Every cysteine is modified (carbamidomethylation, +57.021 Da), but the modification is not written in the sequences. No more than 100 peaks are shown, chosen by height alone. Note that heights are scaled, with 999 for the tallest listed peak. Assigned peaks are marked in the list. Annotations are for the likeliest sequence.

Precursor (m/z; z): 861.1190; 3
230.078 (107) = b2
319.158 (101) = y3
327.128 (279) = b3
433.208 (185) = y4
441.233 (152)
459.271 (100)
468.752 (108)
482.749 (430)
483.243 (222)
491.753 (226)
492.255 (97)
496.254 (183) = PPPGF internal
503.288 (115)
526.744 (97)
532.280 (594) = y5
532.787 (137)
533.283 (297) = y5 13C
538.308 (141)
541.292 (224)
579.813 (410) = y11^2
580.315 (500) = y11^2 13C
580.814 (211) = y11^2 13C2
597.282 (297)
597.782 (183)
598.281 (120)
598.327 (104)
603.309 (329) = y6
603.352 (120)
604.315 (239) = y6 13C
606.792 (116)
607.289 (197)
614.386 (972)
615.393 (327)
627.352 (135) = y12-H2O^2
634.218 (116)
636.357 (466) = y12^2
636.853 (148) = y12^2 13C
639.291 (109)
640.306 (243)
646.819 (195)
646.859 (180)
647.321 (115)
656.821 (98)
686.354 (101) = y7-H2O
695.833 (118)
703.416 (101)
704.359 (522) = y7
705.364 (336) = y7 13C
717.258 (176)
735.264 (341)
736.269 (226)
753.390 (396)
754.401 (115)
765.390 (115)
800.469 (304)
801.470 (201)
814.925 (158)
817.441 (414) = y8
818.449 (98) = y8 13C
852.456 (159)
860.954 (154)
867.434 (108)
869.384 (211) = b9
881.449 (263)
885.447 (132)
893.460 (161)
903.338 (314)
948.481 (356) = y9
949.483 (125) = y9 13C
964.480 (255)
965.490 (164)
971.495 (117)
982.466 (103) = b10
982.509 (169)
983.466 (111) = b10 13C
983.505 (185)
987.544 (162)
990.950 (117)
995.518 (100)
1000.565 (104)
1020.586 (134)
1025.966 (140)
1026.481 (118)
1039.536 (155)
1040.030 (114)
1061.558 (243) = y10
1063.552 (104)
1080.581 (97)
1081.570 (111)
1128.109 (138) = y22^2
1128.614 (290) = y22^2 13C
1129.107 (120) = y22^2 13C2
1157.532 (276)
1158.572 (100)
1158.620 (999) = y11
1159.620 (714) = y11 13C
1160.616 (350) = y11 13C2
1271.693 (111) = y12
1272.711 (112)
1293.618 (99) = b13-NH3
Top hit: DNPPPGFSGLQTVLPLMLTAVNDGK (very strong, 99%)
Error: +3.6 ppm; Intensity explained: 45%; Measured neutral mass: 2580.335 Da; Order taken from the database: D1-N2, P4-G9, Q11-V13, D23-K25

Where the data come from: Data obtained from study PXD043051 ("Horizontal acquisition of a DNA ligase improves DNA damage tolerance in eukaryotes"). The biological source of the sample is Adineta vaga. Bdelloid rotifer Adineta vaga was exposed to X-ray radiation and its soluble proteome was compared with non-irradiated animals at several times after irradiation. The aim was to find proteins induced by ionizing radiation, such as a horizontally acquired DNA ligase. Sample details: material: whole animal soluble protein extract. Protease for the digest: trypsin. Tandem mass spectra were obtained on timsTOF Pro.